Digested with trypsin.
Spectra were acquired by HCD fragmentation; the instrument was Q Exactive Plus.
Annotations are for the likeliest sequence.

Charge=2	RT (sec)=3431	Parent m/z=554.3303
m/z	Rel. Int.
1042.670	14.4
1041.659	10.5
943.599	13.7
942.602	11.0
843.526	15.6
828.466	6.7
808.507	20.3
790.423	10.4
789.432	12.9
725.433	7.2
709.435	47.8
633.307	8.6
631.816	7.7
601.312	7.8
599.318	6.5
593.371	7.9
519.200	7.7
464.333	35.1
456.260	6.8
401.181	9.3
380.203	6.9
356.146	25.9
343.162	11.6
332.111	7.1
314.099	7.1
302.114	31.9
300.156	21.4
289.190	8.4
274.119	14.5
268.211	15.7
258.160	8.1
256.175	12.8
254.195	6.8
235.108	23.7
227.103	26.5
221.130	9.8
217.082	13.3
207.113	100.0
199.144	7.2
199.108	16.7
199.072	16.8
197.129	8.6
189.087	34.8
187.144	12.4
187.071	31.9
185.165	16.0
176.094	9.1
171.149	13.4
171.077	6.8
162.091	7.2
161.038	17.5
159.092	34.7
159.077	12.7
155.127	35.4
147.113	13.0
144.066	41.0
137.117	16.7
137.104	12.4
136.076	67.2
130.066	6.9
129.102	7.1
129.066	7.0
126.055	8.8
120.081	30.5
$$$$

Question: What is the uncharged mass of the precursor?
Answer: 1106.646 Da; that is (m/z − 1.00728) times 2.

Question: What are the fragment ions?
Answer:
709.435: y7
155.127: y1
187.071: b2
300.156: b3
808.507: y8
137.117: y1-H2O
159.077: a2
289.190: y5-H2O²⁺
254.195: y2

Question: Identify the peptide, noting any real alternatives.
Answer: GELVGGLDIVK(+8) (0.99)

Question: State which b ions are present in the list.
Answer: b2 and b3.

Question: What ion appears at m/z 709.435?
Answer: m/z: 709.435 | Ion: y7 | Description: the last 7 residues (GGLDIVK), charge 1+

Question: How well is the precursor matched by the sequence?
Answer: The calculated m/z equals 554.3286; accordingly, the error equals +3.0 ppm.

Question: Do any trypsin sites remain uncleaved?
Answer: Count: 0.